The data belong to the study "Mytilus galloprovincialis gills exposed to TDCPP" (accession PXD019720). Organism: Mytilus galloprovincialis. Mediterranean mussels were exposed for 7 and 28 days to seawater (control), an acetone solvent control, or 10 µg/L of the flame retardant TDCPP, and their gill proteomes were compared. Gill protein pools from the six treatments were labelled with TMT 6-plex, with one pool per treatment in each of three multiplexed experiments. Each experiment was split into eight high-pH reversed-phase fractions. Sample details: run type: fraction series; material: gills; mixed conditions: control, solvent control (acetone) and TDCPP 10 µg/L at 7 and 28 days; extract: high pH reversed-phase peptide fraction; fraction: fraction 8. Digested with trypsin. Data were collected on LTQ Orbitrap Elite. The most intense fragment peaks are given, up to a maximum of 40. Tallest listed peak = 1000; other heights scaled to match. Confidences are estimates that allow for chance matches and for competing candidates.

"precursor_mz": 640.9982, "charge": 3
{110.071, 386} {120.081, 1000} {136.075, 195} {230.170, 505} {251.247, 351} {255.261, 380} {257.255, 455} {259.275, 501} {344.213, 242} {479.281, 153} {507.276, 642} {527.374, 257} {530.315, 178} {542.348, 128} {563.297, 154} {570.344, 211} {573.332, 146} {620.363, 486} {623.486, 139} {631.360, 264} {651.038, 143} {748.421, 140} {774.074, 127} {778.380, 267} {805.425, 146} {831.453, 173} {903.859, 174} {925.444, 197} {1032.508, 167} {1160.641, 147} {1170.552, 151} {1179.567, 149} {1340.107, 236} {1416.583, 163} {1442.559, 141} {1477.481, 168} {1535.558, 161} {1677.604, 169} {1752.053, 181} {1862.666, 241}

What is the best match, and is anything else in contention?
1) [TMT6plex]-NYLQTFFTNPQYR [99%]

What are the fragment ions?
- imm. F, 120.081
- imm. Y, 136.075
- whole tag, 230.170
- b1, 344.213
- a2, 479.281
- b2, 507.276
- y4, 563.297
- b3, 620.363
- b4, 748.421
- y6, 778.380
- b5-H2O, 831.453
- y7, 925.444

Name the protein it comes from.
Calpain, invertebrate (MGAL_10B085742, A0A8B6BV54), residues 283 to 295.

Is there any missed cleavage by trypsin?
Missed cleavages: none.

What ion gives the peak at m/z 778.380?
The peak at m/z 778.380 belongs to y6, i.e. the last 6 residues (TNPQYR), charge 1+.